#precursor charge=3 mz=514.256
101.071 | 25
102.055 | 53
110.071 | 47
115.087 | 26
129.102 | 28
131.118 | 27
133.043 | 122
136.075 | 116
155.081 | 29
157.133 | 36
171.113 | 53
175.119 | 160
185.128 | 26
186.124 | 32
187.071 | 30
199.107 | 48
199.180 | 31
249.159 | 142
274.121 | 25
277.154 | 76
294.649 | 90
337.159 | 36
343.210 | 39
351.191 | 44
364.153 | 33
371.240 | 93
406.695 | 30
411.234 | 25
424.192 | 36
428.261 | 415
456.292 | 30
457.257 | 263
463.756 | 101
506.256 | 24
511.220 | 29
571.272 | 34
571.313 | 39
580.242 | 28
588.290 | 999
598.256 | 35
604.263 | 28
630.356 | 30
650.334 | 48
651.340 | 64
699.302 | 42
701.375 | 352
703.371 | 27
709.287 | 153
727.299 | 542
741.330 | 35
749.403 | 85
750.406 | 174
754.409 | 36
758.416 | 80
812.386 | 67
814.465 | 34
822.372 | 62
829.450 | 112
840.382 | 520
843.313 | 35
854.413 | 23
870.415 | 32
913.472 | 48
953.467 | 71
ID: AAGHSSSEIIC(+57.02)GPVR
Certainty: very strong, 99%
Modifications: carbamidomethylation on C11
Chemical formula: C63H105N21O22S
Calculated mass: 1539.7464 Da
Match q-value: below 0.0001
Fragment annotation: 588.290 is y5 | 727.299 is b8 | 840.382 is b9 | 428.261 is y4 | 701.375 is y6 | 175.119 is y1 | 709.287 is b8-18 | 133.043 is imm(C(cam)) | 371.240 is y3 | 294.649 is y5^2 | 953.467 is b10 | 812.386 is a9 | 822.372 is b9-18 | 102.055 is imm(E) | 110.071 is imm(H) | 351.191 is y6^2 | 699.302 is a8 | 337.159 is b4 | 424.192 is b5 | 598.256 is b7 | 814.465 is y7 | 364.153 is b8^2 | 186.124 is y3^2 | 155.081 is internal GP | 511.220 is b6 | 580.242 is b7-18 | 115.087 is a2 | 274.121 is internal IC(+57.02) | 411.234 is y4-17

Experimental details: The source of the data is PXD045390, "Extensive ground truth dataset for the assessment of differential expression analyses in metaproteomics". Digestion enzyme: trypsin. Recorded with HCD fragmentation (instrument: Orbitrap Exploris 480).